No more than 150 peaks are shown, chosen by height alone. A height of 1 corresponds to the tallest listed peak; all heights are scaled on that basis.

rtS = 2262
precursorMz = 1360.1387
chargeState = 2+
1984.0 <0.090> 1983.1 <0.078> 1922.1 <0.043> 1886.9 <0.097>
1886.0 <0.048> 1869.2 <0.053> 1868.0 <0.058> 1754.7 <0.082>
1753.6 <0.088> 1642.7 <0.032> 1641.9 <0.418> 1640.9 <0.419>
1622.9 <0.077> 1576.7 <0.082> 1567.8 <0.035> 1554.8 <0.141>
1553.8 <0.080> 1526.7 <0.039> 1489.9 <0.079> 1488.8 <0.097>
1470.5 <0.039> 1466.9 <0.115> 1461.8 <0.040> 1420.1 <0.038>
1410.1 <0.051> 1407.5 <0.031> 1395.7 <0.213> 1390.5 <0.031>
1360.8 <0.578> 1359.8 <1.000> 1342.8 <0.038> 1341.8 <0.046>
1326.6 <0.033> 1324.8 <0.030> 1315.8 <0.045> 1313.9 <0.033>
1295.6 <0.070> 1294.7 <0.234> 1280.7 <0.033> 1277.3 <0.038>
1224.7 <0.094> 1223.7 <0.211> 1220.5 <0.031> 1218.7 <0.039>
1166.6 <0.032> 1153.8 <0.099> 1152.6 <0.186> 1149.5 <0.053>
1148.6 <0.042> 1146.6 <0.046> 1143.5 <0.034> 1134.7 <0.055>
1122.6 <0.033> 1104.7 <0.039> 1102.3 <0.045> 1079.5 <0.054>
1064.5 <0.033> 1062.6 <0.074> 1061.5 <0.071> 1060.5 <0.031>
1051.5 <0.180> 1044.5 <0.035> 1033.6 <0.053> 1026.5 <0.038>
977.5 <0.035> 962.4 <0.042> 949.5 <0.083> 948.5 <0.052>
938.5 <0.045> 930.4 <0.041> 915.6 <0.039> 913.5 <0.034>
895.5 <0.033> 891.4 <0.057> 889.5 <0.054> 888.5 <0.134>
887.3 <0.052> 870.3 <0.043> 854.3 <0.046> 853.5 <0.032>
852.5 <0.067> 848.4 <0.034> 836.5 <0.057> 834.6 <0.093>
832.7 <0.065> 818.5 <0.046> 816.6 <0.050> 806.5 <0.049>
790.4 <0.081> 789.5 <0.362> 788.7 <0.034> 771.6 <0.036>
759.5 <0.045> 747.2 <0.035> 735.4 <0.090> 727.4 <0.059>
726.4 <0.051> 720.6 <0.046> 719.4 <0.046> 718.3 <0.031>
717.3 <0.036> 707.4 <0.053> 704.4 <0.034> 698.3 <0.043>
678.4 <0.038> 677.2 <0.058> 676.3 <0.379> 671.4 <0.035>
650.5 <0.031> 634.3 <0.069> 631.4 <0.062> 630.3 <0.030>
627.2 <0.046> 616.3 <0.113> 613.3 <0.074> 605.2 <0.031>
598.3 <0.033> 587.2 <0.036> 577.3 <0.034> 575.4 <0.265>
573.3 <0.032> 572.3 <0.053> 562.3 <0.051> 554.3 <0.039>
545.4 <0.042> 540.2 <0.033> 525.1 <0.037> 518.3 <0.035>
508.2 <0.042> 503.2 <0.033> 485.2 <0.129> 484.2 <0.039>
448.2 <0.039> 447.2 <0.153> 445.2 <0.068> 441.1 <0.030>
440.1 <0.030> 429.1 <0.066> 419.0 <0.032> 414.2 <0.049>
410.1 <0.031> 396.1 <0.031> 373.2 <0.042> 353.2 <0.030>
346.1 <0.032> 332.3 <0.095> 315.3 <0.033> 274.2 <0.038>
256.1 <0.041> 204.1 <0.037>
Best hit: GDTATGSFDNISSATAATYVLTGADQGK
Assignment confidence: 0.99
Precursor error: +0.3 ppm | Matched intensity: 46% | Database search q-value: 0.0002 | Precursor neutral mass: 2718.263 Da
Marked peaks: y2 = 204.1, b3-H2O = 256.1, b3 = 274.2, y3-NH3 = 315.3, y3 = 332.3, y4 = 447.2, y4 isotope = 448.2, b6-H2O = 485.2, b6 = 503.2, y5 = 518.3, a7 = 562.3, b7-H2O = 572.3, y6 = 575.4, y7 = 676.3, y7 isotope = 677.2, b8-H2O = 719.4, y8 = 789.5, y8 isotope = 790.4, b9 = 852.5, b9 isotope = 853.5, y9 = 888.5, y9 isotope = 889.5, a10 = 938.5, y10-H2O = 1033.6, y10 = 1051.5, b11-H2O = 1061.5, b11 = 1079.5, b12-H2O = 1148.6, b12-NH3 = 1149.5, y11 = 1152.6, y11 isotope = 1153.8, b12 = 1166.6, y12 = 1223.7, y12 isotope = 1224.7, y13 = 1294.7, y13 isotope = 1295.6, b14 = 1324.8, y14 = 1395.7, b15-H2O = 1407.5, y15 = 1466.9, y16 = 1553.8, b17 = 1567.8, y17-H2O = 1622.9, y17 = 1640.9, y17 isotope = 1641.9, y19 = 1868.0, y19 isotope = 1869.2, y20 = 1983.1, y20 isotope = 1984.0

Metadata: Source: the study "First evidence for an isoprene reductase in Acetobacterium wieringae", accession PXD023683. An anaerobic enrichment culture dominated by Acetobacterium wieringae (with a minor Comamonas sp.) was grown on H2/bicarbonate with or without isoprene to find proteins involved in isoprene reduction to methylbutene. Label-free comparative metaproteomics of replicate cultures from both conditions was combined with metagenome-assembled genomes. Experimental condition: organism: enrichment culture (Acetobacterium wieringae and Comamonas sp.); material: cells; medium: H2/bicarbonate minimal medium; treatment: isoprene; time: 10 days. Protease used: trypsin. Instrument: Orbitrap Fusion Lumos, HCD. Fragments were measured at unit resolution, so match them within 0.5 m/z.